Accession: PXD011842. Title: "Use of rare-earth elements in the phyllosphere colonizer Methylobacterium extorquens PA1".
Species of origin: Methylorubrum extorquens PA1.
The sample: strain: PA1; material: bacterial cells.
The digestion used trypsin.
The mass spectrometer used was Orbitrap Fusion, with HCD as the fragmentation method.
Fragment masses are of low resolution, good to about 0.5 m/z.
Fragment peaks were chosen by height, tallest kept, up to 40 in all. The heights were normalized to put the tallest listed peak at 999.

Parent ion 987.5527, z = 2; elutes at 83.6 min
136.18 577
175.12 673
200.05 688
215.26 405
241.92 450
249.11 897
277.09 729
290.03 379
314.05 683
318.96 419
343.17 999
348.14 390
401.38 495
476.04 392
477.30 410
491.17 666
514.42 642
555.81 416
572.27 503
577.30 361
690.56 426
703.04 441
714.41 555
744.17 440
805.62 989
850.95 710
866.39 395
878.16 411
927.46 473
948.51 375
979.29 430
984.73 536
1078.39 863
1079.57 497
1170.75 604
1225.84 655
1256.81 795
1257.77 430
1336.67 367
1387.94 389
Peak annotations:
175.12: y(1) +R
401.38: y(3) +LL
514.42: y(4) +I
714.41: y(6) +SI
927.46: y(8) +NV
984.73: y(9) +G
1256.81: y(12) +SGQ
277.09: b(2) +YI
348.14: b(3) +A
805.62: b(7)
572.27: b(5)-NH3
249.11: a(2)
1257.77: y(12) M+1
Ranking:
#1 YIAQLESGQGNVSIILLR, high, 99%
Modified residues: none; Mass error: -1.9 ppm; Intensity explained: 37%; Bonds covered: 10 of 17; Source protein: Shikimate kinase (aroK, A0A2N9ASR7); Location: 59-76; Order not shown by the fragments: Y1-I2, Q4-E6, G8-Q9, N11-V12, S13-I14